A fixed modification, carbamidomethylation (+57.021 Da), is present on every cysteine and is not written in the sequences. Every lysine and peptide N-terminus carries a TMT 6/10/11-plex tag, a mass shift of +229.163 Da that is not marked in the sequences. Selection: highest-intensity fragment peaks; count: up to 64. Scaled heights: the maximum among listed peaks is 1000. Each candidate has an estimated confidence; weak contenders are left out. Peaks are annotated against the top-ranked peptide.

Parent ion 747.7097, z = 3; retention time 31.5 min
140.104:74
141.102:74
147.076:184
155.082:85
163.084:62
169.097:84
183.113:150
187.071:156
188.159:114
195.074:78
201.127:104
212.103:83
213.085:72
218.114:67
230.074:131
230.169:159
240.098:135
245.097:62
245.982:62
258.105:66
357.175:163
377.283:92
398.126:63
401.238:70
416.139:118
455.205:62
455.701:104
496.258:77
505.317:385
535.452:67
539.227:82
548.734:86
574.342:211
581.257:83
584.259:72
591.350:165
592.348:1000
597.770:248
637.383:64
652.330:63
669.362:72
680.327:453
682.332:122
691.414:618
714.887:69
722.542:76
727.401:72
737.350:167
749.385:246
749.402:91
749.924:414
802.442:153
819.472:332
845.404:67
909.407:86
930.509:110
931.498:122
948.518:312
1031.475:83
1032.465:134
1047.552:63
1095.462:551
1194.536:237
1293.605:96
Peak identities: {"y2 +EK": 505.32, "y3 +S": 592.35, "y4 +V": 691.41, "y5 +Q": 819.47, "y6 +E": 948.52, "b3 +M[Oxidation]M[Oxidation]G": 581.26, "b4 +V": 680.33, "b5 +G": 737.35, "b7 +GD": 909.41, "b9 +AD": 1095.46, "b10 +V": 1194.54, "b11 +V": 1293.61, "y3-H2O": 574.34, "y5-NH3": 802.44, "y5-H2O++": 401.24, "y6-H2O": 930.51, "y6-NH3": 931.50, "b7-CH4SO": 845.40, "a4": 652.33, "int(DA)": 187.07, "int(GGD)": 230.07, "int(VEQ)": 357.18, "cleaved tag": 230.17}
Proposed peptides: {"M[Oxidation]M[Oxidation]GVGGDADVVEQVSEK": 0.99}
PTMs: oxidation on M1 and oxidation on M2
Formula: C87[13C]8H159N21[15N]2O34S2
Monoisotopic mass: 2240.1070 Da
Error: +0.1 ppm
Bond coverage: 11 of 16
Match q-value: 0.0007
Measured neutral mass: 2240.107 Da
Residues the ladder does not order: M1-G3, G6-D7, A8-D9, E16-K17

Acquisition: EVs isolated from culture medium; proteins extracted with an exosome protein kit, reduced with DTT, alkylated with iodoacetamide, trypsin digested, C18 desalted, TMT labelled, HPLC fractionated, LC-MS/MS, MaxQuant. Experimental condition: organism: Haematococcus pluvialis; material: extracellular vesicles from culture medium; treatment: high light (350 µmol/m2/s) and sodium acetate (45 mM) stress; extract: exosome protein extraction kit, tryptic peptides; method: TMT labelling, HPLC fractionation, LC-MS/MS. The protease here was trypsin.